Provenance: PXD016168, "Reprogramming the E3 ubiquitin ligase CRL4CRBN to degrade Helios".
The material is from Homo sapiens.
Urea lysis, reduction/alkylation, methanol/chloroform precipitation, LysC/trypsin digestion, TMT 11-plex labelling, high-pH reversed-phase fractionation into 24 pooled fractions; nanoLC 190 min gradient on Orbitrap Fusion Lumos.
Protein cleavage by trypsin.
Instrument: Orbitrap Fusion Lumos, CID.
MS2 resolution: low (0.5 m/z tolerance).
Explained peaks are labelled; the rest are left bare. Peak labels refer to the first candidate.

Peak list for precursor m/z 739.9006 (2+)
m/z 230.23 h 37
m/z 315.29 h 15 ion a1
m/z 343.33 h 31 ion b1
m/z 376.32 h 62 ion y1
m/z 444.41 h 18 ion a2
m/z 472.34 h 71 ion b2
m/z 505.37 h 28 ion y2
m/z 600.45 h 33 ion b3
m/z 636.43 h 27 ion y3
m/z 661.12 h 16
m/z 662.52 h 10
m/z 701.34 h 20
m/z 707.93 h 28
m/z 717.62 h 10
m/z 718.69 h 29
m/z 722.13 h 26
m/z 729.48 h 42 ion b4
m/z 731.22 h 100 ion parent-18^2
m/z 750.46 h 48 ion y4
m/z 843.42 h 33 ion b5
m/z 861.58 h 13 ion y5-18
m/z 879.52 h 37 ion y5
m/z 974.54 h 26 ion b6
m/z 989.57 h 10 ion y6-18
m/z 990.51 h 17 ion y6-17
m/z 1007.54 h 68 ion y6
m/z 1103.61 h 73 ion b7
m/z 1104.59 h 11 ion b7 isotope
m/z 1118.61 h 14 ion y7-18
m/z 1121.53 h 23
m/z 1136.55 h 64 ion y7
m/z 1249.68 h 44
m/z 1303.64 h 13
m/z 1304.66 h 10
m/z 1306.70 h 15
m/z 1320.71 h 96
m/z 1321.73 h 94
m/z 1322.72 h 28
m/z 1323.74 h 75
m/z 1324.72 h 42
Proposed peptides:
1. (tmt)-LEQENMEK(tmt) (prob. 0.99)
Theoretical neutral mass: 1477.7852 Da
Precursor mass error: +1.0 ppm
Matched intensity: 58%
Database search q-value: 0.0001
Protein match: Zinc finger CCCH domain-containing protein 13 (ZC3H13, Q5T200)
Species: Homo sapiens
Order not shown by the fragments: none